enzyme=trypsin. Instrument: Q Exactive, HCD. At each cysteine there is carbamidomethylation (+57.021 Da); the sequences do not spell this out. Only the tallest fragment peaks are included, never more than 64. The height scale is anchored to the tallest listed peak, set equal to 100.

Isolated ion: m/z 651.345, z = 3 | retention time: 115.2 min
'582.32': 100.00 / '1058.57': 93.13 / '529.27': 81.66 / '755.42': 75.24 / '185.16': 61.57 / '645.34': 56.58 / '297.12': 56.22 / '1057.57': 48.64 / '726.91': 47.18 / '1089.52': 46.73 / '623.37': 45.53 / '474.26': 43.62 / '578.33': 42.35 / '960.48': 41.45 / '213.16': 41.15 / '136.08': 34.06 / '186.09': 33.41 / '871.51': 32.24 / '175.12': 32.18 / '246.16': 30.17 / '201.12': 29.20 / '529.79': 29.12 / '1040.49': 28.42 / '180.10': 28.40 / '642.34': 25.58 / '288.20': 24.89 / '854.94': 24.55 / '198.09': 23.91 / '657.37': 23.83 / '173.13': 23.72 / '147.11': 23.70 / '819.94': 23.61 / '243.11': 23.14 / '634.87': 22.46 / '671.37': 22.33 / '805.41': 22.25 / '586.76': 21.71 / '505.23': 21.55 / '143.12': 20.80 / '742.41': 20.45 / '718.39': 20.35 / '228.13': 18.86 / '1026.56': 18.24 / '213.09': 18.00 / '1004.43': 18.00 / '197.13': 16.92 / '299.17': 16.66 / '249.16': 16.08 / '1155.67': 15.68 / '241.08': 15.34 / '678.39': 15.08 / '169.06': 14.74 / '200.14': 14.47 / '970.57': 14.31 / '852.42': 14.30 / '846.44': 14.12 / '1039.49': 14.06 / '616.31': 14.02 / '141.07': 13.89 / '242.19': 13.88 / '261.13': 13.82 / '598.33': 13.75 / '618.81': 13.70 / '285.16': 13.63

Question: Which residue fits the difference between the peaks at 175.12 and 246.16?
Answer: The separation is 71.04, consistent with alanine (A) at residue mass 71.04.

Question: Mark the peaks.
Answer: y1+ = 175.12, y2+ = 246.16, y5+ = 529.27, y6+ = 657.37, y8+ = 871.51, y9+ = 970.57, y11++ = 578.33, y12++ = 634.87, y13++ = 678.39, y14++ = 726.91, y15++ = 755.42, y16++ = 819.94, b2+ = 186.09, b2-NH3+ = 169.06, b3-NH3+ = 297.12, parent-H2O+++ = 645.34, GQV internal = 285.16, LGQ internal = 299.17, PSLGQV internal = 582.32

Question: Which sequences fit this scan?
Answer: {"QGQEGPSLGQVTLKPGEAR": "high"}